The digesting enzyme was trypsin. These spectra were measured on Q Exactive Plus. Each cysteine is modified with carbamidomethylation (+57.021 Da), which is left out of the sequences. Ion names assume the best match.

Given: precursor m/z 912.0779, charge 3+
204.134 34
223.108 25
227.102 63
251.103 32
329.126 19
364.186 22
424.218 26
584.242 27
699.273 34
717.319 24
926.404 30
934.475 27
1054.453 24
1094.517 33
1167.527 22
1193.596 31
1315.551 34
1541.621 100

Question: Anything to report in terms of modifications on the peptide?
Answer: No, none.

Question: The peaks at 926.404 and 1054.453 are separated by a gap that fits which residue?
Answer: Difference 128.049, in line with glutamine (Q) (residue mass 128.059).

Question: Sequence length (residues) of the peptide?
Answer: A total of 23 residues.

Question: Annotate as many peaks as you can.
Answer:
1541.621  y13
227.102  internal PE
204.134  y2
699.273  y6
1315.551  y11
1094.517  b9
251.103  b2
1193.596  b10
926.404  y8
934.475  b8
584.242  y5
424.218  y4
223.108  a2
1054.453  y9
364.186  b3

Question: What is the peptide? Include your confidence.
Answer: SYILKDDVCVPETCQNIDCGYGK, 0.99

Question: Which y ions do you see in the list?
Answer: y2, y4, y5, y6, y8, y9, y11 and y13.

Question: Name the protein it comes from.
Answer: Ookinete surface protein P25 (PBANKA_0515000, A0A509AH53), residues 97 to 119.